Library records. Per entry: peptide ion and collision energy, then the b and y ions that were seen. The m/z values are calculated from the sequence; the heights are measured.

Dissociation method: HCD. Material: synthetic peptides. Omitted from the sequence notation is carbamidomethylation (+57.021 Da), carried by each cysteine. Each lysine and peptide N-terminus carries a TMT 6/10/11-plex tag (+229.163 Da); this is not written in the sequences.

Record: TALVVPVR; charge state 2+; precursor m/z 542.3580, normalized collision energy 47
- 175.119 / 79 = y(1)
- 274.187 / 3 = y(2)
- 331.218 / 21 = b(1)
- 371.240 / 29 = y(3)
- 402.255 / 49 = b(2)
- 470.309 / 10 = y(4)
- 515.339 / 100 = b(3)
- 569.377 / 7 = y(5)
- 614.407 / 74 = b(4)
- 682.461 / 5 = y(6)
- 713.476 / 21 = b(5)
- 753.498 / 9 = y(7)
- 810.529 / 2 = b(6)

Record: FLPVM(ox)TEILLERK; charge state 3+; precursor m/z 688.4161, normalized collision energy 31
- 266.692 / 56 = y(2)++
- 376.276 / 33 = y(1)
- 377.239 / 69 = b(1)
- 444.297 / 6 = y(5)++
- 490.323 / 100 = b(2)
- 500.839 / 71 = y(6)++
- 532.377 / 4 = y(2)
- 565.361 / 25 = y(7)++
- 615.885 / 12 = y(8)++
- 661.419 / 19 = y(3)
- 686.444 / 27 = b(4)
- 774.503 / 8 = y(4)
- 787.463 / 96 = y(11)++
- 833.479 / 12 = b(5)
- 844.005 / 33 = y(12)++
- 887.588 / 10 = y(5)
- 1063.570 / 23 = b(7)
- 1176.654 / 4 = b(8)
- 1230.762 / 6 = y(8)
- 1531.864 / 6 = b(11)

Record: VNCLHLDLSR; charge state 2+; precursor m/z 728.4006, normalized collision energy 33
- 175.119 / 40 = y(1)
- 262.151 / 5 = y(2)
- 329.239 / 27 = b(1)
- 375.235 / 100 = y(3)
- 427.231 / 26 = b(5)++
- 443.282 / 11 = b(2)
- 483.773 / 7 = b(6)++
- 490.262 / 11 = y(4)
- 541.287 / 74 = b(7)++
- 597.829 / 15 = b(8)++
- 603.312 / 20 = b(3)
- 641.345 / 7 = b(9)++
- 716.396 / 30 = b(4)
- 740.405 / 19 = y(6)
- 853.455 / 29 = b(5)
- 966.539 / 7 = b(6)
- 1013.520 / 10 = y(8)
- 1081.566 / 49 = b(7)
- 1127.563 / 28 = y(9)
- 1194.650 / 4 = b(8)
- 1281.682 / 9 = b(9)

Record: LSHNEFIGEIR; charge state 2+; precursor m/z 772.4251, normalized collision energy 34
- 175.119 / 47 = y(1)
- 288.203 / 100 = y(2)
- 343.254 / 54 = b(1)
- 405.719 / 43 = b(5)++
- 417.246 / 2 = y(3)
- 430.286 / 30 = b(2)
- 474.267 / 12 = y(4)
- 479.253 / 40 = b(6)++
- 535.795 / 10 = b(7)++
- 557.786 / 4 = y(9)++
- 564.306 / 15 = b(8)++
- 567.345 / 18 = b(3)
- 587.351 / 7 = y(5)
- 601.302 / 7 = y(10)++
- 628.827 / 18 = b(9)++
- 681.388 / 14 = b(4)
- 685.369 / 5 = b(10)++
- 734.420 / 24 = y(6)
- 810.431 / 26 = b(5)
- 863.462 / 9 = y(7)
- 957.499 / 17 = b(6)
- 977.505 / 21 = y(8)
- 1070.583 / 12 = b(7)
- 1114.564 / 15 = y(9)
- 1127.605 / 5 = b(8)
- 1201.596 / 43 = y(10)
- 1256.647 / 28 = b(9)
- 1369.731 / 11 = b(10)

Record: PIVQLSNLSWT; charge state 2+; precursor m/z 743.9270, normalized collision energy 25
- 306.145 / 73 = y(2)
- 393.177 / 17 = y(3)
- 440.307 / 16 = b(2)
- 506.261 / 2 = y(4)
- 539.375 / 23 = b(3)
- 620.304 / 1 = y(5)
- 667.434 / 39 = b(4)
- 780.518 / 44 = b(5)
- 867.550 / 28 = b(6)
- 981.593 / 46 = b(7)
- 1094.677 / 71 = b(8)
- 1181.709 / 100 = b(9)

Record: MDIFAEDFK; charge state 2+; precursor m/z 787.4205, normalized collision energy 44
- 361.211 / 15 = b(1)
- 376.276 / 21 = y(1)
- 476.238 / 100 = b(2)
- 523.344 / 36 = y(2)
- 589.322 / 21 = b(3)
- 638.371 / 8 = y(3)
- 736.390 / 14 = b(4)
- 767.414 / 4 = y(4)
- 807.427 / 8 = b(5)
- 838.451 / 6 = y(5)
- 936.470 / 3 = b(6)
- 985.519 / 4 = y(6)
- 1051.497 / 10 = b(7)
- 1098.603 / 3 = y(7)
- 1213.630 / 1 = y(8)

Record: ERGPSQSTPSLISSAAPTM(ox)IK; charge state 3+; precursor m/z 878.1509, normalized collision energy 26
- 359.213 / 1 = b(1)
- 369.225 / 2 = y(4)++
- 376.276 / 13 = y(1)
- 417.751 / 47 = y(5)++
- 453.270 / 15 = y(6)++
- 486.259 / 1 = b(7)++
- 488.789 / 1 = y(7)++
- 489.360 / 8 = y(2)
- 532.305 / 1 = y(8)++
- 536.783 / 6 = b(8)++
- 575.821 / 1 = y(9)++
- 628.825 / 8 = b(10)++
- 636.395 / 4 = y(3)
- 685.367 / 25 = b(11)++
- 737.443 / 4 = y(4)
- 741.909 / 37 = b(12)++
- 780.947 / 2 = y(13)++
- 785.425 / 20 = b(13)++
- 828.941 / 19 = b(14)++
- 834.496 / 70 = y(5)
- 864.460 / 52 = b(15)++
- 884.479 / 1 = b(6)
- 899.978 / 100 = b(16)++
- 905.533 / 18 = y(6)
- 948.505 / 1 = b(17)++
- 976.570 / 5 = y(7)
- 999.029 / 2 = b(18)++
- 1063.602 / 4 = y(8)
- 1072.558 / 5 = b(8)
- 1129.088 / 2 = b(20)++
- 1150.634 / 9 = y(9)
- 1263.718 / 2 = y(10)
- 1369.727 / 2 = b(11)
- 1482.811 / 1 = b(12)
- 1727.913 / 1 = b(15)
- 1798.950 / 2 = b(16)